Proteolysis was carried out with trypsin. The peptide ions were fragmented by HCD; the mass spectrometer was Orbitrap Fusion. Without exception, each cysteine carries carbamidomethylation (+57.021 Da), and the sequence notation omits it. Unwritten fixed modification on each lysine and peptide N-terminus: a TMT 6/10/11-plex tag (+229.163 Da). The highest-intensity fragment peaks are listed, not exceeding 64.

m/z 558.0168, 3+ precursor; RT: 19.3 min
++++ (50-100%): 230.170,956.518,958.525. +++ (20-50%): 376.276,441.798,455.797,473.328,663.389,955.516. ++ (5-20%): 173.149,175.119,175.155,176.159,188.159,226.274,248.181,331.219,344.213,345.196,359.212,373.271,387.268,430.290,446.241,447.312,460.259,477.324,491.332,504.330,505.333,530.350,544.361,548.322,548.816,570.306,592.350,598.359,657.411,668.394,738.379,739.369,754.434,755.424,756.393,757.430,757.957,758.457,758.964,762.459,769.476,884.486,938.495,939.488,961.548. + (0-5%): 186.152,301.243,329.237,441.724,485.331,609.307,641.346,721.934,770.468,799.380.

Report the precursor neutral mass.
M = (m/z − 1.00728) × 3 = 1671.029 Da.

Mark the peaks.
y1 +K = 376.28 | y2 +T = 477.32 | y3 +D = 592.35 | y4 +A = 663.39 | y5 +V = 762.46 | b3^2+ +KVS = 387.27 | b4^2+ +H = 455.80 | b5^2+ +V = 505.33 | b7^2+ +AD = 598.36 | whole tag = 230.17

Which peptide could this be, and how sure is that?
KVSHVADTK
How sure: 99%

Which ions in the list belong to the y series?
y1, y2, y3, y4 and y5.